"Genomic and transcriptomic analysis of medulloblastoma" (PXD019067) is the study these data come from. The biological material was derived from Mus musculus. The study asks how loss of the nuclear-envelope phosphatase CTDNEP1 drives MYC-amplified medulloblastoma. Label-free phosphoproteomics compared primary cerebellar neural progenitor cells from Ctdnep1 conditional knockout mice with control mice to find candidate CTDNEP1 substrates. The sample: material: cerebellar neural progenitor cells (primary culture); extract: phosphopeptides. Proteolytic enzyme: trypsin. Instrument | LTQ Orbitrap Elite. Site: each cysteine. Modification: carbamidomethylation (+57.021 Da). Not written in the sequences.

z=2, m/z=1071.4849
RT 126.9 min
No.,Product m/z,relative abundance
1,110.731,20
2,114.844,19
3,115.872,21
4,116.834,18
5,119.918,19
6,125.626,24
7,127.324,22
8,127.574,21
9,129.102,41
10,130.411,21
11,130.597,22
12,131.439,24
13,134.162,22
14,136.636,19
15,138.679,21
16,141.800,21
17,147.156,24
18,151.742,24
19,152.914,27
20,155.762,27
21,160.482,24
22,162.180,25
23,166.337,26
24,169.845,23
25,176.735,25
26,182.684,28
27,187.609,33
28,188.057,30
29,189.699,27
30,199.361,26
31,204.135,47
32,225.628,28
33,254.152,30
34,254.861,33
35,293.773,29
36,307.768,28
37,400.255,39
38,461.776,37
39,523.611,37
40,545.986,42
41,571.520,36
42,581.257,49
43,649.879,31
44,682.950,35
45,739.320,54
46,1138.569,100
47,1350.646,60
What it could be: {"LPS(ph)DGELPDPGPCAQQPVGK": "good, 90%"}
Elemental formula: C88H141N24O34PS
Mass error: +2.4 ppm
Share of listed intensity explained: 25%
Bond coverage: 4 of 19
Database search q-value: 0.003
From protein: MKIAA4127 protein (Bltp3a, Q570Z6)
Protein's organism: Mus musculus
Measured neutral mass: 2140.955 Da
Peak labels:
ion	m/z
y1-H2O+	129.10
y2+	204.14
internal PVG	254.15
y4+	400.26
b6-H3PO4+	581.26
y11+	1138.57
y13+	1350.65